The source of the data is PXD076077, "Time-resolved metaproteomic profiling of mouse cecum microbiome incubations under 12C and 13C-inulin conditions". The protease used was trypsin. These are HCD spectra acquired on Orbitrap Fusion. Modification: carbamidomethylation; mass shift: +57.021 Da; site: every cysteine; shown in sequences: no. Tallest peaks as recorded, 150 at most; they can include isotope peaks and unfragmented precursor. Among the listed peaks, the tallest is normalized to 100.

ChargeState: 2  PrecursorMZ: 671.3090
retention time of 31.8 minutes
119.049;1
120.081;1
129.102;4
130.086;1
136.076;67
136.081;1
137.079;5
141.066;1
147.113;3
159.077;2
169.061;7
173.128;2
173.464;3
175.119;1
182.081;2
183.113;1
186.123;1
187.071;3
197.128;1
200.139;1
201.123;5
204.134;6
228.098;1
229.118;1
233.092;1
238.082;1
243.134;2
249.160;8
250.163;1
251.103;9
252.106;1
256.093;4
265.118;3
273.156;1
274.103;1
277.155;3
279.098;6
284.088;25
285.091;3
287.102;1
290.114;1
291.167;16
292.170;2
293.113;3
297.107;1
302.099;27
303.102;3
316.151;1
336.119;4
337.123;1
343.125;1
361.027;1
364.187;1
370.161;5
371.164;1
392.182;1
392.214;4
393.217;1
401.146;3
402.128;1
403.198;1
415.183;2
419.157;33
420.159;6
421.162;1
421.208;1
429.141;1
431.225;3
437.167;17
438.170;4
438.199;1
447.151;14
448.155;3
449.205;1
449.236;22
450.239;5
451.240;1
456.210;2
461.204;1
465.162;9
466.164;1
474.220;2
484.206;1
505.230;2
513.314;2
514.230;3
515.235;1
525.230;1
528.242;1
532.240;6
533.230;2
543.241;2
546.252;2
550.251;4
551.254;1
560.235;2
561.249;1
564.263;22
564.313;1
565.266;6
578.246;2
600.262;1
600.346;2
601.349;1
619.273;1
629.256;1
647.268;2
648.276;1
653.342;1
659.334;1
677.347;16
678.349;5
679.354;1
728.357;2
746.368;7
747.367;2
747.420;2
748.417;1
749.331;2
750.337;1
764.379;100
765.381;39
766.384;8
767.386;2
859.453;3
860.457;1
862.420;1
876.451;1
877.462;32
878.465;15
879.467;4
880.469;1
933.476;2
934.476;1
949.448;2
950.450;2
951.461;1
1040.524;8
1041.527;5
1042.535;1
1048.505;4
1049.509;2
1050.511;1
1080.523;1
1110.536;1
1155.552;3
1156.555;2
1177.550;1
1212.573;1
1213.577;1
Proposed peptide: EGDYLSLDGSTGK
Assignment confidence: 75%
Other possibilities: EGDYISLDGSTGK (prob. 20%)
Leucine and isoleucine cannot be told apart here.
Observed mass: 1340.603 Da
Annotation, assuming the first:
y(1)-H2O 129.102
y(1)-NH3 130.086
imm Y 136.076
imm Y M+1 137.079
y(1) 147.113
a(2) 159.077
b(2)-H2O 169.061
LS-CO internal 173.128
LS-H2O internal 183.113
y(2)-H2O 186.123
b(2) 187.071
LS internal 201.123
y(2) 204.134
LD internal 229.118
YL-CO internal 249.160
YL-CO internal M+1 250.163
DY-CO internal 251.103
DY-CO internal M+1 252.106
a(3) 274.103
YL internal 277.155
DY internal 279.098
b(3)-H2O 284.088
b(3)-H2O M+1 285.091
b(3) 302.099
b(3) M+1 303.102
SLD internal 316.151
GDY internal 336.119
GDY internal M+1 337.123
YLS internal 364.187
DYL internal 392.182
y(4) 392.214
y(4) M+1 393.217
y(5)-H2O 431.225
a(4) 437.167
a(4) M+1 438.170
b(4)-H2O 447.151
b(4)-H2O M+1 448.155
GDYL internal 449.205
y(5) 449.236
y(5) M+1 450.239
y(5) M+2 451.240
b(4) 465.162
b(4) M+1 466.164
y(6)-H2O 546.252
a(5) 550.251
a(5) M+1 551.254
b(5)-H2O 560.235
y(6) 564.263
y(6) M+1 565.266
b(5) 578.246
b(6)-H2O 647.268
b(6)-H2O M+1 648.276
y(7)-H2O 659.334
y(7) 677.347
y(7) M+1 678.349
y(7) M+2 679.354
y(8)-H2O 746.368
y(8)-H2O M+1 747.367
y(8) 764.379
y(8) M+1 765.381
y(8) M+2 766.384
y(8) M+3 767.386
y(9)-H2O 859.453
y(9)-H2O M+1 860.457
y(9) 877.462
y(9) M+1 878.465
y(9) M+2 879.467
y(9) M+3 880.469
y(10) 1040.524
y(10) M+1 1041.527
y(10) M+2 1042.535
y(11) 1155.552
y(11) M+1 1156.555
y(12) 1212.573
y(12) M+1 1213.577